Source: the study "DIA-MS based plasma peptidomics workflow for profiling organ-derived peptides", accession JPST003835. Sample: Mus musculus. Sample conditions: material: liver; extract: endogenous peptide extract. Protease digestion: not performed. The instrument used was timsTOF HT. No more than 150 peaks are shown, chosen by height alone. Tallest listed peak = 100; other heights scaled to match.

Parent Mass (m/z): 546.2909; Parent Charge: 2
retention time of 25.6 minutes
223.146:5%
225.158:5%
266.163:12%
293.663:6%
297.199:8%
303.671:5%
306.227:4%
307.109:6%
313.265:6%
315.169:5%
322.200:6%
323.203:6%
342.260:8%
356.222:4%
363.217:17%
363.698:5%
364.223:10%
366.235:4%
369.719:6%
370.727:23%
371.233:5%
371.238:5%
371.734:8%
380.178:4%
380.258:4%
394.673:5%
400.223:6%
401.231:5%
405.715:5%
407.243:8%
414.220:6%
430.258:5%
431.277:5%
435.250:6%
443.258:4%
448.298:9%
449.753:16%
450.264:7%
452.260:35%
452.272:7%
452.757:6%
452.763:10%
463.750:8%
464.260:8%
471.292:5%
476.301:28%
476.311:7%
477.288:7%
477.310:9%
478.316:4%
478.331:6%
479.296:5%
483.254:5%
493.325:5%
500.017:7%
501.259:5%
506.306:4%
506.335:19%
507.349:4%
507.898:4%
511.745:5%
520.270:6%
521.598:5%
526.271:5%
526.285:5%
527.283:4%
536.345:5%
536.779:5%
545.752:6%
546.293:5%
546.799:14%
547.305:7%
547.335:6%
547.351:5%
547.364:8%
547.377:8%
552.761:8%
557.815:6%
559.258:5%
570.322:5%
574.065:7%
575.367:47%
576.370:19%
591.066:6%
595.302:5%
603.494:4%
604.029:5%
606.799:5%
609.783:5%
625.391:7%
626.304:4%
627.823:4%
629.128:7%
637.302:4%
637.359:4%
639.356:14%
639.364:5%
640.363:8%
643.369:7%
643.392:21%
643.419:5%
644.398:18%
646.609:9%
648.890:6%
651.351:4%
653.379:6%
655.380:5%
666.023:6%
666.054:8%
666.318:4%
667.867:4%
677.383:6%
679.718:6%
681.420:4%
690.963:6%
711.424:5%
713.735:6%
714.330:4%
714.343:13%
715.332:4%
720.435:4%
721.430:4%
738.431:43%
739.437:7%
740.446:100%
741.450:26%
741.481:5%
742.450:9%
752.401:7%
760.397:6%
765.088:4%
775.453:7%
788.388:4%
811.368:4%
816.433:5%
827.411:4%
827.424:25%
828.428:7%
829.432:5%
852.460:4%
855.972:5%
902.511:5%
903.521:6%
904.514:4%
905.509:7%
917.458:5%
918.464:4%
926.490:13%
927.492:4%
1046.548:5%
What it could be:
1) GMYPHKLVF (prob. 99%)
Mods: none; Monoisotopic mass: 1090.5634 Da; Precursor mass error: +3.5 ppm; Intensity explained: 36%; Bonds covered: 7 of 8; Protein's organism: Mus musculus; Residues the ladder does not order: G1-M2
Peak annotations:
322.200 y5 2+
363.217 PHK internal
370.727 y6 2+
414.220 b7 2+
452.260 y7 2+
452.763 y7 2+ isotope
463.750 b8 2+
476.301 PHKL internal
478.316 HKLV internal
506.335 y4
546.293 prec 2+
575.367 PHKLV internal
576.370 PHKLV internal isotope
643.392 y5
714.343 b6
740.446 y6
741.450 y6 isotope
742.450 y6 2nd isotope
827.424 b7
828.428 b7 isotope
829.432 b7 2nd isotope
926.490 b8
927.492 b8 isotope